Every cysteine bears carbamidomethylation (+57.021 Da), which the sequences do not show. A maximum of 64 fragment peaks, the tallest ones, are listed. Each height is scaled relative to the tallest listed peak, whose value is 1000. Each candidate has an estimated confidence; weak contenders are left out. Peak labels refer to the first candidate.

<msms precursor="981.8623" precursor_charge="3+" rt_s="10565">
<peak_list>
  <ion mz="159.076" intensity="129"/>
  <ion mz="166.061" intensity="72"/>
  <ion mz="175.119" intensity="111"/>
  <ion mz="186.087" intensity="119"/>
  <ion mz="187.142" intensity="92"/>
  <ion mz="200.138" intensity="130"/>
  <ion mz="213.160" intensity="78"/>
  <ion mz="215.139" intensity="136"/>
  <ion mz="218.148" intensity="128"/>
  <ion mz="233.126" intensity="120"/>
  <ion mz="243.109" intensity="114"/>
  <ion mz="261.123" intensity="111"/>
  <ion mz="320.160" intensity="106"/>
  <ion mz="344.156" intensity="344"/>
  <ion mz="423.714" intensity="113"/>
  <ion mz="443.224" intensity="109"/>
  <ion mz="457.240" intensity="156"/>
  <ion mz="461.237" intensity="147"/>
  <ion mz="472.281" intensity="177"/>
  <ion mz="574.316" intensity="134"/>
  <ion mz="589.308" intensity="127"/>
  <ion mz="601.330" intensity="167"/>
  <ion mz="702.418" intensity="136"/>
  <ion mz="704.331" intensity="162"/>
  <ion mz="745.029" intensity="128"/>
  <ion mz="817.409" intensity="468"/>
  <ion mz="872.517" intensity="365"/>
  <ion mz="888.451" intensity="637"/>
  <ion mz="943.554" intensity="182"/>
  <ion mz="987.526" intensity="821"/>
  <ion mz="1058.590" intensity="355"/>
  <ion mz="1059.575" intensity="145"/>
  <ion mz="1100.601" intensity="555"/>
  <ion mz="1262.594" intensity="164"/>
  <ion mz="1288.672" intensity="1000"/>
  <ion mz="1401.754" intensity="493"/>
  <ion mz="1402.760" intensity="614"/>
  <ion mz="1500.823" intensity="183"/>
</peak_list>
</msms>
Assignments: 218.148 = y2 | 461.237 = y4 | 574.316 = y5 | 702.418 = y6 | 872.517 = y8 | 943.554 = y9 | 472.281 = y9 2+ | 1058.590 = y10 | 1288.672 = y12 | 1401.754 = y13 | 1500.823 = y14 | 200.138 = b2 | 589.308 = b5 | 704.331 = b6 | 817.409 = b7 | 888.451 = b8 | 987.526 = b9 | 1100.601 = b10 | 601.330 = b11 2+ | 443.224 = b4-NH3 | 344.156 = b6-NH3 2+ | 159.076 = internal-TG | 186.087 = internal-GQ | 187.142 = internal-LT-CO | 213.160 = internal-VL | 215.139 = internal-LT | 243.109 = internal-GGQ | 1402.760 = y13 13C
Candidates, best first:
* KAM[Oxidation]LEDIAVLTGGQVITEDAGLKLENAK 0.99
Modifications: oxidation on M3; Backbone bonds with an ion: 18 of 27; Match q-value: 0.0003; Measured neutral mass: 2942.565 Da; Order not fixed by the main ion series: K1-A2, M3-E5, G12-Q14, T17-E18, G21-L22, E25-N26, A27-K28

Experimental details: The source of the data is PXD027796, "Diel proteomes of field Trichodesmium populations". Field populations of the nitrogen-fixing cyanobacterium Trichodesmium were sampled over a diel cycle in the subtropical Atlantic to follow day-night oscillations of the proteome. Colonies were collected in biological triplicate at several time points, and the study asks how photosynthesis and nitrogen fixation can occur together during the day. Digestion protease: trypsin. Recorded on Q Exactive HF.